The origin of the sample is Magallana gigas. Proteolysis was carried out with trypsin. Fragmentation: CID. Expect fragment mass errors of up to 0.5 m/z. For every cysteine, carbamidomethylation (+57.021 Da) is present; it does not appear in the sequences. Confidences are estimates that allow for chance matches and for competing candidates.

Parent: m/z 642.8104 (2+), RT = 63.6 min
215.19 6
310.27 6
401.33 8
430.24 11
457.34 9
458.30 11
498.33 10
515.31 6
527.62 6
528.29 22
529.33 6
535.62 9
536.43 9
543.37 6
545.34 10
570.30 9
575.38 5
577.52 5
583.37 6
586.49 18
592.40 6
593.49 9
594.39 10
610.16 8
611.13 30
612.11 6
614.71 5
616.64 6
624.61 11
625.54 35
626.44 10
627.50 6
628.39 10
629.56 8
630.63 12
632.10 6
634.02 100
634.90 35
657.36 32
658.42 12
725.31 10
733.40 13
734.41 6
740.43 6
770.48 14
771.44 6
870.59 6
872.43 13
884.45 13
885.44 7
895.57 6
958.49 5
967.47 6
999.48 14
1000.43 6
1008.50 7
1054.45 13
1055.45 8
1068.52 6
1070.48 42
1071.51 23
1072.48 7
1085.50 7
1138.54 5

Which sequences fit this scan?
ITADNLEAM(+15.99)YK, probability 99%

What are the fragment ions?
215.19 is b2; 310.27 is y2; 401.33 is b4; 457.34 is y3; 498.33 is b5-NH3; 515.31 is b5; 528.29 is y4; 529.33 is y4+i; 586.49 is y10^2; 628.39 is b6; 634.02 is p-H2O^2; 657.36 is y5; 658.42 is y5+i; 740.43 is b7-NH3; 770.48 is y6; 771.44 is y6+i; 884.45 is y7; 885.44 is y7+i; 958.49 is b9-NH3; 999.48 is y8; 1000.43 is y8+i; 1070.48 is y9; 1071.51 is y9+i; 1138.54 is b10

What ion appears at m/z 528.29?
m/z 528.29 is assigned as y4, that is, the last 4 residues (AMYK), charge 1+.

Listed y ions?
y2, y3, y4, y5, y6, y7, y8, y9 and y10.

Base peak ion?
For m/z 634.02, the assignment is p-H2O^2: the whole peptide after loss of water.